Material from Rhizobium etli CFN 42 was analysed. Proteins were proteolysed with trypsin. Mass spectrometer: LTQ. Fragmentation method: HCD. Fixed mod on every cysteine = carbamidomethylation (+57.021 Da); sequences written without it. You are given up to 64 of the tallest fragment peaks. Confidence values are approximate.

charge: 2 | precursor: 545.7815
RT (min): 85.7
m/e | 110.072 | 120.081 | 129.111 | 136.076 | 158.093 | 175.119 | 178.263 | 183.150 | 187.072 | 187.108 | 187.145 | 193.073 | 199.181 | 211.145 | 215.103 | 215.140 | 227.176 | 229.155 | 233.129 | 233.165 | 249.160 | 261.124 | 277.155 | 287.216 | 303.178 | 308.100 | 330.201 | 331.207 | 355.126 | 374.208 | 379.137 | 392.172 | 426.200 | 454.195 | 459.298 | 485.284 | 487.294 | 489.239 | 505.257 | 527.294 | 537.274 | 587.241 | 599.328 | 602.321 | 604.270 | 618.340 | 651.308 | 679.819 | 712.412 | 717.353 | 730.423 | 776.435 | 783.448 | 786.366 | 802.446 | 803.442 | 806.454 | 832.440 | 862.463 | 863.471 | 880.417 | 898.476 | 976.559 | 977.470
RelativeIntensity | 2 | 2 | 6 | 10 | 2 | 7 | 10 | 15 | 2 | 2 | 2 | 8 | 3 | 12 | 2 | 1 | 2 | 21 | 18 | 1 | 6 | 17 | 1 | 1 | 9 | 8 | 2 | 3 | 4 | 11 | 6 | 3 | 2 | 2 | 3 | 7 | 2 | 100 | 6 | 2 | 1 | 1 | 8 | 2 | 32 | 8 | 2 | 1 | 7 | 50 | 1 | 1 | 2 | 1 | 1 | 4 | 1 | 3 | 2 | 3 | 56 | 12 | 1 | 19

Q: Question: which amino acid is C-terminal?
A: That is arginine (R).

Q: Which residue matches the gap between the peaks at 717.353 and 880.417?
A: With a residue mass of 163.063, tyrosine (Y) matches the gap of 163.064.

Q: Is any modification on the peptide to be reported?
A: Nope.

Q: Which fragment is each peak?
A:
m/z 175.119: y1
m/z 303.178: y2
m/z 489.239: y4
m/z 604.270: y5
m/z 717.353: y6
m/z 880.417: y7
m/z 977.470: y8
m/z 211.145: b2
m/z 374.208: b3
m/z 487.294: b4
m/z 602.321: b5
m/z 158.093: y1-NH3
m/z 587.241: y5-NH3
m/z 183.150: a2
m/z 459.298: a4
m/z 187.072: int(GE)
m/z 233.129: int(PY-CO)
m/z 249.160: int(YL-CO)
m/z 261.124: int(PY)
m/z 277.155: int(YL)
m/z 136.076: Imm-Y

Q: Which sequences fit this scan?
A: LPYLDGEQR
Posterior probability: 99%

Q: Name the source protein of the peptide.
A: Phosphatase protein (RHE_CH03318, Q2K504), residues 472 to 480.

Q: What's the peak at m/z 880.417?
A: It is y7 at m/z 880.417: the last 7 residues (YLDGEQR), charge 1+.